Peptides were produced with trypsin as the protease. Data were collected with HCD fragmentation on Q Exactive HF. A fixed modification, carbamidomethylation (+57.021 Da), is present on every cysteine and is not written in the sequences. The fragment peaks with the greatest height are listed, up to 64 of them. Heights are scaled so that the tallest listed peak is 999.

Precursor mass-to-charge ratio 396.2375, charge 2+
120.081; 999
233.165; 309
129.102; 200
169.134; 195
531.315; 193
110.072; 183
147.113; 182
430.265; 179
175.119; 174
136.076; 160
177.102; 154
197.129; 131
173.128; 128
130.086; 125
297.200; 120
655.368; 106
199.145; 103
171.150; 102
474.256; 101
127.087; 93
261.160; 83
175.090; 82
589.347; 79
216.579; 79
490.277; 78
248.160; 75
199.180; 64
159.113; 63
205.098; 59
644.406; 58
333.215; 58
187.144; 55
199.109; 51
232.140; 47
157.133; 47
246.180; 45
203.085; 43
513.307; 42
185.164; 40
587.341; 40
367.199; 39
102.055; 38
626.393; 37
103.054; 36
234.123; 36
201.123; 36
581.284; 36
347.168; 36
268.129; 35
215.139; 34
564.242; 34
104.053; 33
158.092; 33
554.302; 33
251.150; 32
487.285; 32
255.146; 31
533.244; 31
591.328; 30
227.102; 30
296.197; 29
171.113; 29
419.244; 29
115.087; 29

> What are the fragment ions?
147.11 -> y1 +K | 246.18 -> y2 +V | 333.22 -> y3 +S | 430.27 -> y4 +P | 531.32 -> y5 +T | 644.41 -> y6 +L | 261.16 -> b2 +FL | 129.10 -> y1-18 | 130.09 -> y1-17 | 513.31 -> y5-18 | 626.39 -> y6-18 | 233.17 -> a2 | 120.08 -> immonium F

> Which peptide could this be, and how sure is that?
1. FLTPSVK | confident